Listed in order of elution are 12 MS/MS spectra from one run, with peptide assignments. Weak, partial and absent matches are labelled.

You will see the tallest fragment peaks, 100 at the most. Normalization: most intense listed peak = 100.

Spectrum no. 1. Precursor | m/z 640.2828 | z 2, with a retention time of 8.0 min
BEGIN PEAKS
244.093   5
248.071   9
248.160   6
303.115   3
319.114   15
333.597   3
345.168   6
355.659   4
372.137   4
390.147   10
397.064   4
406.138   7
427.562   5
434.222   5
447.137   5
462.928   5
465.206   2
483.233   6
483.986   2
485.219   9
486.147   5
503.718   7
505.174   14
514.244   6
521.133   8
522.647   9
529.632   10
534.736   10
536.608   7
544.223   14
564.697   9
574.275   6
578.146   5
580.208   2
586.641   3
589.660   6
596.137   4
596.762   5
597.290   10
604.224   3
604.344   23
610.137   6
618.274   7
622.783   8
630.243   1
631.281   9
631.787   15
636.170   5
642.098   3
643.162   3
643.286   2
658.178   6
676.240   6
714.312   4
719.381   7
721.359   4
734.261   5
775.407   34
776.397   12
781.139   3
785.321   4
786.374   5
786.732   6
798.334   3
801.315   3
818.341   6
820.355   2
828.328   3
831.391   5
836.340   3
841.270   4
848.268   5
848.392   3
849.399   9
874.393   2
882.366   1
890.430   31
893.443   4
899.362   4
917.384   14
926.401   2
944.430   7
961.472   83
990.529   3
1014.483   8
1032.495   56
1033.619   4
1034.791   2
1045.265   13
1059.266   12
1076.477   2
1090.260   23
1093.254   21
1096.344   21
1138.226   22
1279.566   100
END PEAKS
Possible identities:
#1 SC[Carbamidomethyl]AADGNGIADTK [0.99]
Peaks accounted for: int ADG 244.093 | b(2)+ 248.071 | y(2)+ 248.160 | int C[Carbamidomethyl]AA 303.115 | b(3)+ 319.114 | b(4)-H2O+ 372.137 | b(4)+ 390.147 | y(4)+ 434.222 | b(5)+ 505.174 | y(12)++ 596.762 | y(6)+ 604.344 | precursor-H2O++ 631.281 | b(7)+ 676.240 | y(8)+ 775.407 | b(9)-H2O+ 828.328 | y(9)+ 890.430 | b(10)-H2O+ 899.362 | b(10)+ 917.384 | y(10)-NH3+ 944.430 | y(10)+ 961.472 | y(11)-H2O+ 1014.483 | y(11)+ 1032.495 | precursor+ 1279.566

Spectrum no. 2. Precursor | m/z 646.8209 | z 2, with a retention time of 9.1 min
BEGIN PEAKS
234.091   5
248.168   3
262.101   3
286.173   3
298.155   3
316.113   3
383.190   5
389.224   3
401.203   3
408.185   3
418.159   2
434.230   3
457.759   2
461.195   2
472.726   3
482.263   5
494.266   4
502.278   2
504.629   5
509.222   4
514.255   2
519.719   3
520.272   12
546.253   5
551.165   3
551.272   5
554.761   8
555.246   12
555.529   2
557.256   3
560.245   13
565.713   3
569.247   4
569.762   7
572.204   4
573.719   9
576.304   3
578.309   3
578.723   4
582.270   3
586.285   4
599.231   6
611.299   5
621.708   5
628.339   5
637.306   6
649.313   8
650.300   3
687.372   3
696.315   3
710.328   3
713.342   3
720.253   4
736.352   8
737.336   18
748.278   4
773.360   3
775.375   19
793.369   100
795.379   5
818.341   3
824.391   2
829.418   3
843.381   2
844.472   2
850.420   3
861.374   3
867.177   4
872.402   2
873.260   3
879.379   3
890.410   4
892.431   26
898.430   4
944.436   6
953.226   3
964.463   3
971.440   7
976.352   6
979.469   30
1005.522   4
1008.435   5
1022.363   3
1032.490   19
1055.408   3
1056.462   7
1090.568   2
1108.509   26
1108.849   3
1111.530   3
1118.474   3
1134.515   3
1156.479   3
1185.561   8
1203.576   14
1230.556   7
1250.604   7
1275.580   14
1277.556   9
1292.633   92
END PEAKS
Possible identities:
#1 AIESVGSQ[Deamidated]SGQTK [0.95]
Peaks accounted for: a(3)+ 286.173 | b(4)-H2O+ 383.190 | b(4)+ 401.203 | b(5)-H2O+ 482.263 | y(5)+ 520.272 | y(11)-NH3++ 546.253 | y(11)++ 554.761 | y(12)++ 611.299 | y(6)+ 649.313 | y(7)+ 736.352 | b(8)+ 773.360 | y(8)+ 793.369 | b(9)-NH3+ 843.381 | y(9)+ 892.431 | y(10)+ 979.469 | y(11)+ 1108.509 | y(12)-H2O+ 1203.576 | precursor+ 1292.633

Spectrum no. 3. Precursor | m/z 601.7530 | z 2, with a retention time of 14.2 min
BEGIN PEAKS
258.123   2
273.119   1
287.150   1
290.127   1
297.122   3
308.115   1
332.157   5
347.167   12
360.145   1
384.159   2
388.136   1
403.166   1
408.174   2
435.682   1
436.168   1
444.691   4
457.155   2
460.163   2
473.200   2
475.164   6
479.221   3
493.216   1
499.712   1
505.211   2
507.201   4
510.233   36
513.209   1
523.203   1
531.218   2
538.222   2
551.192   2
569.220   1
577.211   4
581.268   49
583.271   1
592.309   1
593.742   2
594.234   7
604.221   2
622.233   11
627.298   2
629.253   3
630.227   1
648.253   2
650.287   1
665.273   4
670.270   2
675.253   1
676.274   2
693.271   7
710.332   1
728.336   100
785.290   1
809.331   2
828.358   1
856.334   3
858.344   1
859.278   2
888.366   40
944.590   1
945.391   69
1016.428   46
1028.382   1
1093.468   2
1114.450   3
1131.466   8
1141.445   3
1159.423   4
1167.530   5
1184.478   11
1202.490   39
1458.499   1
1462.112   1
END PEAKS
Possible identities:
#1 ADAGC[Carbamidomethyl]FAYGDR [0.99]
Peaks accounted for: y(2)-NH3+ 273.119 | b(4)-H2O+ 297.122 | y(3)+ 347.167 | y(7)-H2O++ 435.682 | y(7)-NH3++ 436.168 | y(7)++ 444.691 | b(5)-H2O+ 457.155 | y(8)++ 473.200 | b(5)+ 475.164 | y(9)-H2O++ 499.712 | y(4)+ 510.233 | y(5)+ 581.268 | a(6)+ 594.234 | b(6)-H2O+ 604.221 | b(6)+ 622.233 | a(7)+ 665.273 | b(7)-H2O+ 675.253 | b(7)+ 693.271 | y(6)-H2O+ 710.332 | y(6)+ 728.336 | b(8)+ 856.334 | y(7)+ 888.366 | y(8)+ 945.391 | y(9)+ 1016.428 | b(10)+ 1028.382 | y(10)+ 1131.466 | precursor+ 1202.490

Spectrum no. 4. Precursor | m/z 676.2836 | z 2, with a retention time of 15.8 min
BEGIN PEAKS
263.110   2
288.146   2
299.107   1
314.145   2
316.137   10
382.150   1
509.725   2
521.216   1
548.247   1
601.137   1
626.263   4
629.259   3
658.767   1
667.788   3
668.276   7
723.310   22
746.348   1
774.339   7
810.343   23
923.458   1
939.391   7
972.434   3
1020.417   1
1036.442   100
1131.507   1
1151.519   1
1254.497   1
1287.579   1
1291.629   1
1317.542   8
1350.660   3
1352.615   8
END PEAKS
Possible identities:
#1 WEPESPPEHPM[Oxidation] [0.80]
#2 WEPESPPEHP[Oxidation]M [0.15]
Positional isomers that this scan does not fully resolve.
Peaks accounted for for the first candidate: y(2)+ 263.110 | y(9)-H2O++ 509.725 | y(5)+ 626.263 | b(5)+ 629.259 | y(6)+ 723.310 | y(7)-CH4SO+ 746.348 | y(7)+ 810.343 | y(8)+ 939.391 | y(9)+ 1036.442

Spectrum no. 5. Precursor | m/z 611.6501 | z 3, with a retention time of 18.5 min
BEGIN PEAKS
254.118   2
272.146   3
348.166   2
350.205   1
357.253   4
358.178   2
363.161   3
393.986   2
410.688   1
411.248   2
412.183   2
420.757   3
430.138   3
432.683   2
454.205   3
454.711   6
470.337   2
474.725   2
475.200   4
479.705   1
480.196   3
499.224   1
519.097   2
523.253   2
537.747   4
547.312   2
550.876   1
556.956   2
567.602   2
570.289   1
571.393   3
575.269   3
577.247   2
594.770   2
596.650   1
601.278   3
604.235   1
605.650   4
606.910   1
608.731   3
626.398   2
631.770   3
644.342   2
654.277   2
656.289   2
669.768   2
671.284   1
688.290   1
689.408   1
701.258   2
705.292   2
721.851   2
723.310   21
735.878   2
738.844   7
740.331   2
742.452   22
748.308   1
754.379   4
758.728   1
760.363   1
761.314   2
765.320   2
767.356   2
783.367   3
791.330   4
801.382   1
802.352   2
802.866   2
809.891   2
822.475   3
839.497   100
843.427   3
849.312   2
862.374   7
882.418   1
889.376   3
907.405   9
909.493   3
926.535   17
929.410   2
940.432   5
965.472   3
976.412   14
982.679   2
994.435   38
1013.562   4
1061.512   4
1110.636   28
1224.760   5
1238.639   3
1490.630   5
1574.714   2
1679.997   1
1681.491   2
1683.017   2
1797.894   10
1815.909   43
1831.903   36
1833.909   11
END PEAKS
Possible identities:
#1 FKD[Methyl]GTC[Carbamidomethyl]PSSPGNTLPLK [0.45]
#2 FK[Methyl]DGTC[Carbamidomethyl]PSSPGNTLPLK [0.45]
#3 something else [0.10]
Positional isomers that this scan does not fully resolve.
Peaks accounted for for the first candidate: y(3)+ 357.253 | b(7)++ 410.688 | y(8)-H2O++ 411.248 | b(8)++ 454.205 | y(4)+ 470.337 | precursor-H2O+++ 605.650 | b(12)++ 631.770 | b(6)-H2O+ 705.292 | b(6)+ 723.310 | b(14)++ 738.844 | y(7)+ 742.452 | b(7)-H2O+ 802.352 | y(8)-NH3+ 822.475 | y(8)+ 839.497 | y(16)++ 843.427 | b(8)-H2O+ 889.376 | b(8)+ 907.405 | y(9)-NH3+ 909.493 | y(9)+ 926.535 | b(9)-H2O+ 976.412 | b(9)+ 994.435 | y(10)+ 1013.562 | y(11)+ 1110.636

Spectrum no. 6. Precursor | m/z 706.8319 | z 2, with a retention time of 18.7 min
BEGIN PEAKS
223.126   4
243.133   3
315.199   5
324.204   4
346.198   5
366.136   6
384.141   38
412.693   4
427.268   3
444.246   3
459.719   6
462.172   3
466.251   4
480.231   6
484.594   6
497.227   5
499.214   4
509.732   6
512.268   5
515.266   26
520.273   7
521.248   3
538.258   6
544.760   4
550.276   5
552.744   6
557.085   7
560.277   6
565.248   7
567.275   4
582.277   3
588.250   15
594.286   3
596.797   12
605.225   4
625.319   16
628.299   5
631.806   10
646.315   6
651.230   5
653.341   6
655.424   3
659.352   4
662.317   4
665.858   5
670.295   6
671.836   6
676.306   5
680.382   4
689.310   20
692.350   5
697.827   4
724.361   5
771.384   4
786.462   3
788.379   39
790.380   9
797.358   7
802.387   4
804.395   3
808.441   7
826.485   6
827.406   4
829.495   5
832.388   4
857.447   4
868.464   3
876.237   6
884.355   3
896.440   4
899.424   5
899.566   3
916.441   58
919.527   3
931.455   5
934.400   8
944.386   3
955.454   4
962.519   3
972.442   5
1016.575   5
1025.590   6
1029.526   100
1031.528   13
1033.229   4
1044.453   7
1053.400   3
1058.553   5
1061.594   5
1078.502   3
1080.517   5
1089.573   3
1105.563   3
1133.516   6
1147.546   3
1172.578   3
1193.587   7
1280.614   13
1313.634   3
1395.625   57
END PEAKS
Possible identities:
#1 KADDSATVQLYSD [0.99]
Peaks accounted for: y(3)-H2O+ 366.136 | y(3)+ 384.141 | y(4)+ 497.227 | b(5)-H2O+ 499.214 | b(10)++ 515.266 | b(11)++ 596.797 | b(12)-NH3++ 631.806 | b(7)+ 689.310 | precursor-H2O++ 697.827 | y(6)+ 724.361 | b(8)+ 788.379 | y(8)+ 896.440 | b(9)-NH3+ 899.424 | b(9)+ 916.441 | b(10)+ 1029.526

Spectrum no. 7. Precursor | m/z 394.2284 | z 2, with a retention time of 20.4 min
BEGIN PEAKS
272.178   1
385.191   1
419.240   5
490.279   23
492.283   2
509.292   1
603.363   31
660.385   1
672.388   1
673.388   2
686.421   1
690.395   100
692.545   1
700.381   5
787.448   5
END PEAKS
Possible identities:
#1 PSLAFPR [0.99]
Peaks accounted for: y(3)+ 419.240 | y(4)+ 490.279 | y(5)+ 603.363 | y(6)-H2O+ 672.388 | y(6)+ 690.395 | precursor+ 787.448

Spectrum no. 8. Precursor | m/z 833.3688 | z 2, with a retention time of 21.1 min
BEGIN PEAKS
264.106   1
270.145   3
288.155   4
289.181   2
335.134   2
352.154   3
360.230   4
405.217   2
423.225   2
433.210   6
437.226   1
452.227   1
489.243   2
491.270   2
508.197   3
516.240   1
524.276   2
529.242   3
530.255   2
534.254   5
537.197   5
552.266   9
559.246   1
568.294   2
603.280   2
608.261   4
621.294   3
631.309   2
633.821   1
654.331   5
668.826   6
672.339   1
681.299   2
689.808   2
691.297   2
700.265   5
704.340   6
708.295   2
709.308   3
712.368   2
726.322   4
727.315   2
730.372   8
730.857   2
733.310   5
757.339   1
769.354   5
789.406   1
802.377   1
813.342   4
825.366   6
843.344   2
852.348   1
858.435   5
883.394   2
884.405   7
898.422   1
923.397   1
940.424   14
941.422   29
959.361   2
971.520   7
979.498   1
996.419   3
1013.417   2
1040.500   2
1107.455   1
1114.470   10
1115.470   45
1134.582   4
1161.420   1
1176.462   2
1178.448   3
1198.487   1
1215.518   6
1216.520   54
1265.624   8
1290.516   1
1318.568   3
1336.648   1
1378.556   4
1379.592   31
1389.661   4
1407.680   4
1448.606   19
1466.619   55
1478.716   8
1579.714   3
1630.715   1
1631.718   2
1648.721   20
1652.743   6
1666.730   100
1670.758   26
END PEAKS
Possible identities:
#1 SISYTC[Propionamide]GNDYMAAAK [0.90]
Peaks accounted for: b(3)-H2O+ 270.145 | b(3)+ 288.155 | y(4)+ 360.230 | b(4)-H2O+ 433.210 | y(5)+ 491.270 | a(5)+ 524.276 | b(5)-H2O+ 534.254 | b(5)+ 552.266 | y(11)++ 608.261 | y(6)+ 654.331 | b(6)-H2O+ 708.295 | b(6)+ 726.322 | y(13)++ 733.310 | y(7)+ 769.354 | y(8)+ 883.394 | y(9)-NH3+ 923.397 | y(9)+ 940.424 | y(10)+ 1114.470 | y(11)-NH3+ 1198.487 | y(11)+ 1215.518 | y(12)+ 1378.556 | b(13)+ 1448.606

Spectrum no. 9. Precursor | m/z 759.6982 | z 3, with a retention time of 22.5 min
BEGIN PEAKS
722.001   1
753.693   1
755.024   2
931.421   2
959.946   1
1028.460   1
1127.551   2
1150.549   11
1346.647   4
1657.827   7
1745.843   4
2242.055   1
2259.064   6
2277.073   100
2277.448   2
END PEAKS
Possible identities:
#1 LGSTC[Propionamide]SPDVPVPSDNYVGDKR [0.40]
#2 something else [0.60]
Peaks accounted for: y(20)+++ 722.001 | precursor-H2O+++ 753.693 | b(9)+ 931.421 | y(17)++ 959.946 | b(10)+ 1028.460 | b(11)+ 1127.551 | y(10)+ 1150.549 | y(12)+ 1346.647 | y(15)+ 1657.827 | precursor+ 2277.073

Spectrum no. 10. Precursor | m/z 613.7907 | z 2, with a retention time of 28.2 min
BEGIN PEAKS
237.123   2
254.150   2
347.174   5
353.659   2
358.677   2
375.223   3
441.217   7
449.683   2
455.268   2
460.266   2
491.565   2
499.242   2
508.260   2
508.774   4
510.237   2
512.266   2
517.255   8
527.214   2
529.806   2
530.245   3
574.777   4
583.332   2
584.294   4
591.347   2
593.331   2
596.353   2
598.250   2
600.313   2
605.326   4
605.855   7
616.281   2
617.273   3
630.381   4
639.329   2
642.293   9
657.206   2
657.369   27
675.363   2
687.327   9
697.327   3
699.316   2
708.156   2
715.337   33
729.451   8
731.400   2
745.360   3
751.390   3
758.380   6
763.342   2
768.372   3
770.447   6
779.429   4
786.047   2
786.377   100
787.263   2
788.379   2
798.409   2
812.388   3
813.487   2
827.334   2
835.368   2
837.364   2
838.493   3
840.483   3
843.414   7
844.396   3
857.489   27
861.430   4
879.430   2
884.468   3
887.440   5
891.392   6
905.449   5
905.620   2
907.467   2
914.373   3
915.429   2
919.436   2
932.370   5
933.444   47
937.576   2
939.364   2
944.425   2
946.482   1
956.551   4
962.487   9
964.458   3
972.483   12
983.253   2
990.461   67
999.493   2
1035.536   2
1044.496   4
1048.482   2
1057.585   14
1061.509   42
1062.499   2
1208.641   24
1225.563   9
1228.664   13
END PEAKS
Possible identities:
#1 EREGGSVAFGAF [0.98]
Peaks accounted for: y(2)+ 237.123 | int AFGA 347.174 | y(4)+ 441.217 | b(6)-H2O+ 598.250 | b(7)-H2O+ 697.327 | b(7)+ 715.337 | a(8)+ 758.380 | b(8)-H2O+ 768.372 | b(8)+ 786.377 | y(9)+ 812.388 | a(9)+ 905.449 | b(9)-H2O+ 915.429 | b(9)+ 933.444 | b(10)+ 990.461 | b(11)+ 1061.509

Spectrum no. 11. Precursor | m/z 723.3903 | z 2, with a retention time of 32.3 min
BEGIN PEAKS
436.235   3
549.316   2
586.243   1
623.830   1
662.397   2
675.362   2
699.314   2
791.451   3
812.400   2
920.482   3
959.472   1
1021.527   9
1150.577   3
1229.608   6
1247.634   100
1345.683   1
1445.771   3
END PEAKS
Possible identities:
#1 VVPETQ[Deamidated]ELIFGGR [0.99]
Peaks accounted for: y(4)+ 436.235 | y(5)+ 549.316 | y(6)+ 662.397 | y(7)+ 791.451 | y(8)+ 920.482 | y(9)+ 1021.527 | y(10)+ 1150.577 | y(11)-H2O+ 1229.608 | y(11)+ 1247.634 | precursor+ 1445.771

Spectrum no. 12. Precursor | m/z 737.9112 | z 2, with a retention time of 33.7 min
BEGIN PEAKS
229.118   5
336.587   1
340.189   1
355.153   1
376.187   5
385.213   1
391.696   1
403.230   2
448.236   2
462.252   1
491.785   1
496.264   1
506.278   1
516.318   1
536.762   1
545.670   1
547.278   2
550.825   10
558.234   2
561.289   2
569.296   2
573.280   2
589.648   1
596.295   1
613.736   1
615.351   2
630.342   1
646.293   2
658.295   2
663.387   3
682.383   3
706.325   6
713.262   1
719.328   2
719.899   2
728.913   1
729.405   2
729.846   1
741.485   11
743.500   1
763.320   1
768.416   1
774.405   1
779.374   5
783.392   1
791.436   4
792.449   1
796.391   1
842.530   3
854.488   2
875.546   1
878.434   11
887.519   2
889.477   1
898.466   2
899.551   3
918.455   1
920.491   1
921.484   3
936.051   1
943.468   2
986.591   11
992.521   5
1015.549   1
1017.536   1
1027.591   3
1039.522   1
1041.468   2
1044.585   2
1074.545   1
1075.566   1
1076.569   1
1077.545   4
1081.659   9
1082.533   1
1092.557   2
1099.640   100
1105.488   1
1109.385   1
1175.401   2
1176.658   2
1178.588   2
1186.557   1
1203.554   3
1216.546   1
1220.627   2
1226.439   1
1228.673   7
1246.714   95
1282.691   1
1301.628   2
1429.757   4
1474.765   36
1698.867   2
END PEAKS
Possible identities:
#1 VEFP[Oxidation]SGTPLLSLAK [0.40]
#2 something else [0.60]
Peaks accounted for: b(2)+ 229.118 | b(3)+ 376.187 | int P[Oxidation]SGTPL 569.296 | y(12)-NH3++ 615.351 | precursor-H2O++ 728.913 | precursor-NH3++ 729.405 | y(7)+ 741.485 | y(8)+ 842.530 | y(9)+ 899.551 | y(10)+ 986.591 | y(11)+ 1099.640 | y(12)-H2O+ 1228.673 | y(12)+ 1246.714

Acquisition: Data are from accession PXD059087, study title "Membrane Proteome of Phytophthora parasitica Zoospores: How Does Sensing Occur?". Taxonomy: Phytophthora nicotianae. Recorded for this sample: material: zoospore cell body membrane fraction; time: zoospore stage; medium: V8 liquid medium, then 2% water agar for 7 days, zoospores released in water; extract: membrane-enriched (Mem-PER), SDS-PAGE gel band in-gel tryptic digest. The protease used was trypsin. The measurements were made on timsTOF Pro.